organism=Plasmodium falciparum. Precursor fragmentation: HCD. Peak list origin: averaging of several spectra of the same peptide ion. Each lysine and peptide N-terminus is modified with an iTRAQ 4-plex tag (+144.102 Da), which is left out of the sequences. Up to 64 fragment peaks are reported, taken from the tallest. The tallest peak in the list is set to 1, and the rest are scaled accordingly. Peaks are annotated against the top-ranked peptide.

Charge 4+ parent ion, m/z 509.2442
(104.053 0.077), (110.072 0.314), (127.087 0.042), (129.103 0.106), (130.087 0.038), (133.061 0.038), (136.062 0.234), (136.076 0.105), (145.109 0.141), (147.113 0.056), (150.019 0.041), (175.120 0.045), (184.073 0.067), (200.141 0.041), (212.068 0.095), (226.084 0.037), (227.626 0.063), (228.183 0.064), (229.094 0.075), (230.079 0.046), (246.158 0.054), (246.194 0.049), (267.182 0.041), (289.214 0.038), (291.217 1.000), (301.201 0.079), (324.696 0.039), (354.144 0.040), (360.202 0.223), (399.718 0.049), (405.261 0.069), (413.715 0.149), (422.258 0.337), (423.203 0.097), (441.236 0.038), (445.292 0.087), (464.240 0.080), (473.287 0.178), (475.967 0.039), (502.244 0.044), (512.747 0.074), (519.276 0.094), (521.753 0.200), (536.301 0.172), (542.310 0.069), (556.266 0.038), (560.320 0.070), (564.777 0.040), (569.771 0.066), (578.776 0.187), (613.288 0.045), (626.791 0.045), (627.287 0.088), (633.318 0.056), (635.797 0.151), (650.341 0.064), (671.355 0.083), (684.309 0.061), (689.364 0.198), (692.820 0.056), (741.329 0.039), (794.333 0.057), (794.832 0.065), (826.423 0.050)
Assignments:
- 291.217: y1
- 422.258: y2
- 536.301: y3
- 650.341: y4
- 246.158: b1
- 360.202: b2
- 473.287: b3
- 560.320: b4
- 689.364: b5
- 826.423: b6
- 413.715: b6++
- 464.240: b7++
- 521.753: b8++
- 578.776: b9++
- 635.797: b10++
- 692.820: b11++
- 519.276: y3-NH3
- 633.318: y4-NH3
- 542.310: b4-H2O
- 671.355: b5-H2O
- 512.747: b8-H2O++
- 569.771: b9-H2O++
- 626.791: b10-H2O++
- 627.287: b10-NH3++
- 684.309: b11-NH3++
- 741.329: b12-NH3++
- 445.292: a3
- 229.094: internal NN
- 230.079: internal DN
- 354.144: internal SEH
- 104.053: immonium M
- 110.072: immonium H
- 145.109: whole tag
Candidates:
1. TNISEHTDNNNNNMK | near certain, 99%
Theoretical neutral mass: 2032.9476 Da; Matched intensity: 71%; Bonds covered: 14 of 14